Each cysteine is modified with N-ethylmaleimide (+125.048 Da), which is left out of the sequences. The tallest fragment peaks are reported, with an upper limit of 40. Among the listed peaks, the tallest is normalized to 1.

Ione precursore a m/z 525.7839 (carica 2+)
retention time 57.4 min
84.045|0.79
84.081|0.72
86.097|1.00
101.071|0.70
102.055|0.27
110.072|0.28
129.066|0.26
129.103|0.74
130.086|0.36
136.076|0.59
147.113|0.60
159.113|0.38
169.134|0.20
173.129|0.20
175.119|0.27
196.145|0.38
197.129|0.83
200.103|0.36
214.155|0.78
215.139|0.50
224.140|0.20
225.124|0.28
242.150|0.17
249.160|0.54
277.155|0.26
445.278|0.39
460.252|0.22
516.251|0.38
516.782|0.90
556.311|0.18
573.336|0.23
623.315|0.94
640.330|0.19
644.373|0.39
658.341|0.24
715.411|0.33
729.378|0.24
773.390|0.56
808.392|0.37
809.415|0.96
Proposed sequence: QISVYNAQK (99%)
Theoretical neutral mass: 1049.5506 Da
Bonds covered: 4 of 8
Source protein: Coronin (pod1, D6W4T8)
Residues: 1047-1055
Taxon: Drosophila melanogaster
Observed mass: 1049.553 Da
Stretches of unproven order: Q1-I2, S3-V4, N6-Q8
Ion assignments:
84.045 imm. Q-NH3
84.081 imm. K-NH3
86.097 imm. L/I
101.071 a1
129.103 y1-H2O
130.086 y1-NH3
136.076 imm. Y
147.113 y1
200.103 AQ internal
214.155 a2
224.140 b2-H2O
225.124 b2-NH3
242.150 b2
460.252 y4
516.782 precursor-H2O²⁺
623.315 y5
809.415 y7
Looks chimeric with: KAELESAQAAQAQVK/3 at m/z 524.62, with y4 445.278, y5 573.336, y6 644.373, b6 658.341, y7 715.411, b7 729.378

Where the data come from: The sample originates from Drosophila melanogaster. Sample conditions: strain: S2R+; material: cells; genotype: control knockdown (lacZ dsRNA). Digested with trypsin. Measured on Q Exactive Plus (HCD).